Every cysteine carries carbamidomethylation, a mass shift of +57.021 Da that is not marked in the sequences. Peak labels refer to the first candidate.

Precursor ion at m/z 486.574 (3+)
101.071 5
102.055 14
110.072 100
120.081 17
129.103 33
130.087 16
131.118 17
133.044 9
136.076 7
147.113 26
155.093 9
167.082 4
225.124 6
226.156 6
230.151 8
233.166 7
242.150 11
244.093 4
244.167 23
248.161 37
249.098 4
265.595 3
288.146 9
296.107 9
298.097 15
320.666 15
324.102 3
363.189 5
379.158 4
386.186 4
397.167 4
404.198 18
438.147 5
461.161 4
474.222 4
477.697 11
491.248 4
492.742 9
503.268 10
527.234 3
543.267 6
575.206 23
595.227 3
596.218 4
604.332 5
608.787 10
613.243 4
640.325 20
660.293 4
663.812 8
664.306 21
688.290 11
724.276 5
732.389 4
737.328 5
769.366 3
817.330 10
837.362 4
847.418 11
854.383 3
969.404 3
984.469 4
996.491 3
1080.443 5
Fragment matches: y1+ (147.11) | y2+ (248.16) | y3+ (363.19) | y4+ (491.25) | y5+ (604.33) | y6+ (732.39) | y7+ (847.42) | y8+ (984.47) | y8++ (492.74) | y9++ (543.27) | y10++ (608.79) | b2+ (242.15) | b7+ (854.38) | y1-H2O+ (129.10) | y1-NH3+ (130.09) | y2-H2O+ (230.15) | y4-NH3+ (474.22) | y11-H2O++ (663.81) | y11-NH3++ (664.31) | b2-NH3+ (225.12) | b7-NH3+ (837.36) | int DQ (244.09) | imm(Q) (101.07) | imm(H) (110.07)
Possible sequences: {"IQMTHDQIQDTK": "99%"}
Modifications: none
Molecular formula: C60H100N18O22S
Cleavages seen: 10 of 11
Precursor neutral mass: 1456.700 Da
Probably mixed in: HCYNLEHVCPK, 3+, precursor 486.22. Ions: y2+ (244.17) | b2+ (298.10) | y3+ (404.20) | b3+ (461.16) | y4+ (503.27) | b4+ (575.21) | y5+ (640.33) | b5+ (688.29) | y6+ (769.37) | b6+ (817.33) | y8+ (996.49)

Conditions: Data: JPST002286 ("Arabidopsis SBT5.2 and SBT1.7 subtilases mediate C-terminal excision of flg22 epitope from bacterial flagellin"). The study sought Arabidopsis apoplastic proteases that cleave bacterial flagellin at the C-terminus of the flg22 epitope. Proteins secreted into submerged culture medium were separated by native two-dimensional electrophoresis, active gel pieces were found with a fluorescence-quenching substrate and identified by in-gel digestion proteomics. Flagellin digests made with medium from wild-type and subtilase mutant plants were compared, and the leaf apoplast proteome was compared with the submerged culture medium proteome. Sample details: organism: Arabidopsis thaliana; strain: Columbia; material: submerged culture medium; genotype: wild type; medium: B5 liquid medium with 1% sucrose; extract: Lys-C/trypsin digest. The digesting enzyme was trypsin. Acquisition: HCD on Q Exactive.